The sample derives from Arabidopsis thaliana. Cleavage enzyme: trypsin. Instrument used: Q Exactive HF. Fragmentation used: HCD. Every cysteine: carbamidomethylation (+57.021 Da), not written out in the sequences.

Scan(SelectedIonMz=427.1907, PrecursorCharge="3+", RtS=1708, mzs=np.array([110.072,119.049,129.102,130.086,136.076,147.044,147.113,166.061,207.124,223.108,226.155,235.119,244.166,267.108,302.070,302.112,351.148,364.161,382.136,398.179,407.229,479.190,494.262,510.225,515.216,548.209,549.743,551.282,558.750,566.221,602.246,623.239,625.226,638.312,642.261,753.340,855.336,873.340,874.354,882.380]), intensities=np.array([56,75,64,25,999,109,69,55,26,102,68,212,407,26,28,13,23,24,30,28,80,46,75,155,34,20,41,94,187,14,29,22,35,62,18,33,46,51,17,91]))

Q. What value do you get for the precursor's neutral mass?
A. The calculation (m/z − 1.00728) × 3 returns 1278.550 Da.

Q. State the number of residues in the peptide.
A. The peptide has 11 residues.

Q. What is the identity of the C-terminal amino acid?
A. K, lysine.

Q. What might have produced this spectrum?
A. YPHEDSGSYPK (99%)

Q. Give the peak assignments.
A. 110.072 (imm(H)) | 129.102 (y1-H2O+) | 130.086 (y1-NH3+) | 136.076 (imm(Y)) | 147.113 (y1+) | 207.124 (internal PH-CO) | 226.155 (y2-H2O+) | 235.119 (internal PH) | 244.166 (y2+) | 267.108 (internal HE) | 364.161 (internal PHE) | 382.136 (internal HED) | 398.179 (b3+) | 407.229 (y3+) | 479.190 (internal PHED) | 494.262 (y4+) | 510.225 (y9++) | 549.743 (y10-H2O++) | 551.282 (y5+) | 558.750 (y10++) | 566.221 (internal PHEDS) | 623.239 (internal PHEDSG) | 638.312 (y6+) | 753.340 (y7+) | 873.340 (b8+) | 882.380 (y8+)

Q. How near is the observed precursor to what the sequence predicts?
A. That is an error of -1.1 ppm, since the calculated m/z is 427.1912.

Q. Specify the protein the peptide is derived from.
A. (thale cress) hypothetical protein (AT9943_LOCUS18664, A0A7G2F6T4), residues 25 to 35 (shared; other genes: 4).